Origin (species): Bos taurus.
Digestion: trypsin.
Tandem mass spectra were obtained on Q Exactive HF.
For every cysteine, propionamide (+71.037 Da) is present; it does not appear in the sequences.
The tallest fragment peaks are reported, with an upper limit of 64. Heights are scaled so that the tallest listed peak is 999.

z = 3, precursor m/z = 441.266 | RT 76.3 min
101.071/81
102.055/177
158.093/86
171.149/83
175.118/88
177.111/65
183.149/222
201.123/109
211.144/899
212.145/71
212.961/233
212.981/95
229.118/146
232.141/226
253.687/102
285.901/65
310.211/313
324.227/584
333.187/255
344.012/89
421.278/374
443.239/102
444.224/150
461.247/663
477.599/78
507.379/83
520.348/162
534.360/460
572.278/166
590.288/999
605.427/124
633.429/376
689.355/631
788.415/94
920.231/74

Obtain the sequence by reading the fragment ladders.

The 3+ precursor at m/z 441.266 corresponds to a neutral mass of 1320.776 Da.

The y series goes from the C-terminus, and its starting value is water plus a proton (19.018):
y1 175.118: +156.100 = R
y2 232.141: +57.023 = G
y3 333.187: +101.046 = T
y4 461.247: +128.060 = Q
y5 590.288: +129.041 = E
y6 689.355: +99.067 = V
y7 788.415: +99.060 = V
MH+ minus the last y ion: 533.37 = a gap (residues unknown)

b ions: N-terminus first, starting mass one proton (1.007):
b2 211.144: +210.137 = a gap that fits L/I + P (order open)
b3 324.227: +113.083 = L/I
b4 421.278: +97.051 = P
b5 534.360: +113.082 = L/I
b6 633.429: +99.069 = V

Partial sequence: [210.137 Da]LPLVVEQTGR. Leu and Ile weigh the same, so both are written L.

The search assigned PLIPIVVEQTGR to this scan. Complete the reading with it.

210.137 Da is PL, whose residues add up to 210.137.
Its calculated mass is 1320.777 Da, and the precursor gives 1320.776.

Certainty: 0.99
Assignments:
* 175.118 = y1
* 232.141 = y2
* 333.187 = y3
* 461.247 = y4
* 590.288 = y5
* 689.355 = y6
* 788.415 = y7
* 211.144 = b2
* 324.227 = b3
* 421.278 = b4
* 534.360 = b5
* 633.429 = b6
* 158.093 = y1-NH3
* 443.239 = y4-H2O
* 444.224 = y4-NH3
* 572.278 = y5-H2O
* 183.149 = a2
* 201.123 = internal VE-CO
* 229.118 = internal VE
* 310.211 = internal PIV
* 101.071 = immonium Q
* 102.055 = immonium E